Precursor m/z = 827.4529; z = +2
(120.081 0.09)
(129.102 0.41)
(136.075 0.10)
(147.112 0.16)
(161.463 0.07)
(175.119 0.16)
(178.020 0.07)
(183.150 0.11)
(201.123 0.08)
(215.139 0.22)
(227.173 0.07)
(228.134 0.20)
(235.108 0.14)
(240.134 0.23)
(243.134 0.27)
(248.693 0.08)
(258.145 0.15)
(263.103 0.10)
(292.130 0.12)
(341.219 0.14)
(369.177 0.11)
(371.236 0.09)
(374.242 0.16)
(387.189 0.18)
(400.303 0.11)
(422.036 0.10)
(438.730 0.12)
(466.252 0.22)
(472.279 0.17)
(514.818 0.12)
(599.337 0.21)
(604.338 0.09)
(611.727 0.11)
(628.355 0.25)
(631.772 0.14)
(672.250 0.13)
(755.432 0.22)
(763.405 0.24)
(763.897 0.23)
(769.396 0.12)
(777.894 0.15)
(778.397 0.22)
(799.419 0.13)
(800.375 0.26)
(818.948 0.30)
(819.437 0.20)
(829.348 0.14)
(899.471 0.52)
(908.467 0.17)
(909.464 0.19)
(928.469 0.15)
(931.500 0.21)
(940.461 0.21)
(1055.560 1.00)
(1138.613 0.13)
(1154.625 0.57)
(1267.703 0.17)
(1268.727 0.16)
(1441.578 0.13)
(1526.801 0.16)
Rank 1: KEEIVGVATFYNRK (secure, 99%)
Mods: none | Elemental formula: C75H120N20O22 | Mass error: +1.6 ppm | Explained intensity: 43% | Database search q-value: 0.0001
Marked peaks:
1055.560	y_9
1154.625	y_10
899.471	y_7
129.102	y_1-H2O
818.948	precursor-NH3²⁺
763.405	y_13²⁺
240.134	b_2-H2O
755.432	b_7
599.337	b_5
228.134	int GVA
387.189	b_3
1267.703	y_11
147.112	y_1
258.145	b_2
369.177	b_3-H2O
136.075	immonium Y
120.081	immonium F

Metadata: This sample is of Mus musculus origin. Retinal proteomes of inherited retinal degeneration mouse models were compared with age- and sex-matched wild-type mice to find shared disease pathways and possible drug targets in retinitis pigmentosa. This set holds the rd10 cohort reared in darkness to postnatal day 28, then moved to cyclic light and sampled at postnatal day 38, with 6 rd10 and 6 wild-type retinas analysed by data-dependent acquisition. Recorded for this sample: material: retina; genotype: wild type; health: healthy; time: postnatal day 38; setting: dark rearing to postnatal day 28, then cyclic light rearing for 9 days; sex: female. Digested with trypsin. These are HCD spectra acquired on Q Exactive.